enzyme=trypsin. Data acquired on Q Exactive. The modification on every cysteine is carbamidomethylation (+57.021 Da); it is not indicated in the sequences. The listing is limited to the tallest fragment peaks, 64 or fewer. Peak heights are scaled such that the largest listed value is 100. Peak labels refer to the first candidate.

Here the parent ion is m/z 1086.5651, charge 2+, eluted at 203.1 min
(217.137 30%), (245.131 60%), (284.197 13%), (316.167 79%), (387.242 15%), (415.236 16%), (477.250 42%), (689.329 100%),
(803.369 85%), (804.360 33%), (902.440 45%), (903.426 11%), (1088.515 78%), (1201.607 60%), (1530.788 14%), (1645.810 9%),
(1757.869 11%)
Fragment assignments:
- 477.250: y4
- 689.329: y6
- 803.369: y7
- 902.440: y8
- 1088.515: y9
- 1201.607: y10
- 1757.869: y15
- 245.131: b2
- 316.167: b3
- 415.236: b4
- 217.137: a2
- 387.242: a4
- 284.197: internal LAV
Ranked matches:
  MLAVLDTNILWVNPDCGLK (very strong)
Mods: only the fixed ones; Chemical formula: C97H158N24O28S2; Monoisotopic mass: 2171.1119 Da; Backbone bonds with an ion: 9 of 18; Precursor neutral mass: 2171.116 Da; Stretches of unproven order: M1-L2, L5-I9, P14-D15, C16-K19